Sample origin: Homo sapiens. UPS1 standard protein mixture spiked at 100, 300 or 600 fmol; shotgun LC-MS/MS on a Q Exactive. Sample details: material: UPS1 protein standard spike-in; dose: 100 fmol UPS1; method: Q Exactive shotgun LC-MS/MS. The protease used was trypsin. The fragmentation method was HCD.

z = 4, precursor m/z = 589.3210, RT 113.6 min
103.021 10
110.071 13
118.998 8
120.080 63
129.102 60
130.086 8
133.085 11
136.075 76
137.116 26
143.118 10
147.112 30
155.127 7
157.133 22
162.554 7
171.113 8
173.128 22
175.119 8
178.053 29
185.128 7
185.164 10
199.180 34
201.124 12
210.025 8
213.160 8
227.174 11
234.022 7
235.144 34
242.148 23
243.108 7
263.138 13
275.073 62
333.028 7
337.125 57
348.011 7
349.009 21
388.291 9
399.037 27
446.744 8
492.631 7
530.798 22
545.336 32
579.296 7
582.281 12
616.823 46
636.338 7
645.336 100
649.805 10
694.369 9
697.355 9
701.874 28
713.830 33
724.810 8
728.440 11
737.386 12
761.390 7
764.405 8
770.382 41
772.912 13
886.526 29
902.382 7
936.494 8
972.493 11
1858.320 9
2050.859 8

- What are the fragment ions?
    129.102 y1-H2O
  130.086 y1-NH3
  136.075 imm. Y
  147.112 y1
  235.144 a2
  242.148 internal ALG
  263.138 b2
  388.291 y3
  530.798 y10^2+
  616.823 y12^2+
  636.338 y13-H2O^2+
  645.336 y13^2+
  697.355 b6
  701.874 y14^2+
  737.386 y15^2+
  764.405 y16-NH3^2+
  772.912 y16^2+
  886.526 y8

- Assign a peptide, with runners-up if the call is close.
  YVASYLLAALGGN(+0.98)SSPSAKDIKK (0.99)